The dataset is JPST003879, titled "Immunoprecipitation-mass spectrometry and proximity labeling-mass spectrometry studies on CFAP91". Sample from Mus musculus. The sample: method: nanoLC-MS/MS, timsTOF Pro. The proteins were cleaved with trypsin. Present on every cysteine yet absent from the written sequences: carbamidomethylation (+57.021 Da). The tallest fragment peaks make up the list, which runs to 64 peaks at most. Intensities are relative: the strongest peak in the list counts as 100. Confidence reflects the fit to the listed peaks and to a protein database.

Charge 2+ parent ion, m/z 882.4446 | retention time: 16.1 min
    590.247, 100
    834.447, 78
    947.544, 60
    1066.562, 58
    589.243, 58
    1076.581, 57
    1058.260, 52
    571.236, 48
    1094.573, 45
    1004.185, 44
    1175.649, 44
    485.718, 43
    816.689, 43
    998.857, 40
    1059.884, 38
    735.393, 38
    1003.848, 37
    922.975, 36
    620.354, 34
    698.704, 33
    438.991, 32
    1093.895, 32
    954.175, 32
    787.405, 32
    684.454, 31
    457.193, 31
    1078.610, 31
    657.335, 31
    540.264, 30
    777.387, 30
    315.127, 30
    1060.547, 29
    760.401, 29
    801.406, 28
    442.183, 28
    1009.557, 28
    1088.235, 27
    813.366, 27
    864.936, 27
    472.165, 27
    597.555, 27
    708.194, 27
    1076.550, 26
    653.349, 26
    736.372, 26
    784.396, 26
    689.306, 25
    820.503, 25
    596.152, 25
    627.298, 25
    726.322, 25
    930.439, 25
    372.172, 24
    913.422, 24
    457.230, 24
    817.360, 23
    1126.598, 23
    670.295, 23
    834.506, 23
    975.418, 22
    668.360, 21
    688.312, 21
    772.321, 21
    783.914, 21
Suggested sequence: SSEGEVVELVDTISTAK
Est. probability: 90%
Competing matches: none in contention
Calculated mass: 1762.8836 Da | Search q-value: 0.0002 | Order taken from the database: S1-V6, T12-K17
Peak identities:
    590.247, 100 <unassigned>
    834.447, 78 <y(8)>
    947.544, 60 <y(9)>
    1066.562, 58 <unassigned>
    589.243, 58 <b(6)>
    1076.581, 57 <y(10)>
    1058.260, 52 <unassigned>
    571.236, 48 <b(6)-H2O>
    1094.573, 45 <unassigned>
    1004.185, 44 <unassigned>
    1175.649, 44 <y(11)>
    485.718, 43 <unassigned>
    816.689, 43 <unassigned>
    998.857, 40 <unassigned>
    1059.884, 38 <unassigned>
    735.393, 38 <y(7)>
    1003.848, 37 <unassigned>
    922.975, 36 <unassigned>
    620.354, 34 <y(6)>
    698.704, 33 <unassigned>
    438.991, 32 <unassigned>
    1093.895, 32 <unassigned>
    954.175, 32 <unassigned>
    787.405, 32 <unassigned>
    684.454, 31 <unassigned>
    457.193, 31 <unassigned>
    1078.610, 31 <unassigned>
    657.335, 31 <unassigned>
    540.264, 30 <unassigned>
    777.387, 30 <unassigned>
    315.127, 30 <unassigned>
    1060.547, 29 <unassigned>
    760.401, 29 <unassigned>
    801.406, 28 <unassigned>
    442.183, 28 <unassigned>
    1009.557, 28 <unassigned>
    1088.235, 27 <unassigned>
    813.366, 27 <unassigned>
    864.936, 27 <unassigned>
    472.165, 27 <b(5)-H2O>
    597.555, 27 <unassigned>
    708.194, 27 <unassigned>
    1076.550, 26 <unassigned>
    653.349, 26 <unassigned>
    736.372, 26 <unassigned>
    784.396, 26 <unassigned>
    689.306, 25 <unassigned>
    820.503, 25 <unassigned>
    596.152, 25 <unassigned>
    627.298, 25 <unassigned>
    726.322, 25 <unassigned>
    930.439, 25 <b(9)>
    372.172, 24 <unassigned>
    913.422, 24 <unassigned>
    457.230, 24 <int EVVE>
    817.360, 23 <b(8)>
    1126.598, 23 <unassigned>
    670.295, 23 <b(7)-H2O>
    834.506, 23 <unassigned>
    975.418, 22 <unassigned>
    668.360, 21 <unassigned>
    688.312, 21 <b(7)>
    772.321, 21 <unassigned>
    783.914, 21 <unassigned>